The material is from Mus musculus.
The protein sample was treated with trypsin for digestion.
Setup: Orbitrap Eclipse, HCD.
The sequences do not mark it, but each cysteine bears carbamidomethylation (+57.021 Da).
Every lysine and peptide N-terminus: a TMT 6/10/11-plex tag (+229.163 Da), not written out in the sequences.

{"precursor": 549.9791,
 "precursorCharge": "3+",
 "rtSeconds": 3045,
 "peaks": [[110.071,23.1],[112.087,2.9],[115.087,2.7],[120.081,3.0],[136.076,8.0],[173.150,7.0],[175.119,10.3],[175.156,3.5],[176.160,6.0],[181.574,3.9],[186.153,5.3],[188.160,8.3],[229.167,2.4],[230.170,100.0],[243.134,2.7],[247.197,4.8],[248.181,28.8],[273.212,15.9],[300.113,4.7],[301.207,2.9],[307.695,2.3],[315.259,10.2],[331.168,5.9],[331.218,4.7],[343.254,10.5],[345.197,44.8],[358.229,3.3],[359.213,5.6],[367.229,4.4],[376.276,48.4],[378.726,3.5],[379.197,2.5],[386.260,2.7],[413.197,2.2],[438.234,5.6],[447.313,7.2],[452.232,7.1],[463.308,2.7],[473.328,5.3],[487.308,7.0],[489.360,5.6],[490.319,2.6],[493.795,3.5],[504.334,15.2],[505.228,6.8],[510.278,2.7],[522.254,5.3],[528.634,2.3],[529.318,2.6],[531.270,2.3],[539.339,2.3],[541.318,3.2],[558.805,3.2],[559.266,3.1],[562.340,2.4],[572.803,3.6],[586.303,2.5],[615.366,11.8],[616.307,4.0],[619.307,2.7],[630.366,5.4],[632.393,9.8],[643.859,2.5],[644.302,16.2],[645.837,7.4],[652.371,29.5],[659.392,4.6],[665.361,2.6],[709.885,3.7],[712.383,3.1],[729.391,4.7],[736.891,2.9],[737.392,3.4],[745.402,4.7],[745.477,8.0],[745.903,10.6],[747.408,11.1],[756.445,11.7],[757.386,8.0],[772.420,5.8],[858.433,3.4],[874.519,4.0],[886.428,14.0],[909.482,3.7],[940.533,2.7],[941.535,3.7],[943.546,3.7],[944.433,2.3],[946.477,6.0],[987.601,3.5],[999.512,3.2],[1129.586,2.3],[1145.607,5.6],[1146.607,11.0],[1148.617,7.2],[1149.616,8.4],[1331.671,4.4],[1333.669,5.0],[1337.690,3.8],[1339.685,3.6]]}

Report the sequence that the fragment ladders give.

The precursor at m/z 549.9791, charge 3+, has a neutral mass of 1646.915 Da.

The y ions, taken from the C-terminus, build up from water plus a proton (19.018):
y1 376.276: +357.258 = K(+229.16)
y2 504.334: +128.058 = Q
y3 632.393: +128.059 = Q
y4 745.477: +113.084 = L/I
y5 874.519: +129.042 = E
y6 987.601: +113.082 = L/I
From the last y ion up to MH+: 660.32 = unidentified residues

b ladder (N-terminus first), start = proton (1.007):
b1 345.197: +344.190 = possibly D, after taking off the terminal +229.16
b2 505.228: +160.031 = C(+57.02)

b 505.228 plus y 987.601 differs from the neutral mass plus two protons by 156.10 = R

That gives <344.190>CRLELQQK; these steps do not settle the rest. Mass does not tell L from I, so L stands for either.

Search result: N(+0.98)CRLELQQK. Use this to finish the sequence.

- (+229.16)-N(+0.98): calculated 344.190, observed 344.190
The whole peptide comes to 1646.918 Da, against 1646.915 measured.

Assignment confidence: very high, 99%
Annotated peaks:
* 230.170 = tag ion
* 376.276 = y1
* 345.197 = b1
* 652.371 = y8^2+
* 644.302 = b3-17
* 504.334 = y2
* 886.428 = b5-17
* 615.366 = y3-17
* 632.393 = y3
* 757.386 = b4-17
* 745.477 = y4
* 452.232 = b5^2+
* 487.308 = y2-17
* 505.228 = b2
* 331.168 = b3^2+
* 874.519 = y5
* 572.803 = b7^2+
* 987.601 = y6
* 999.512 = b6-17
* 559.266 = CRLE internal
* 112.087 = Imm-R-17
* 643.859 = y8-17^2+
* 379.197 = b4-17^2+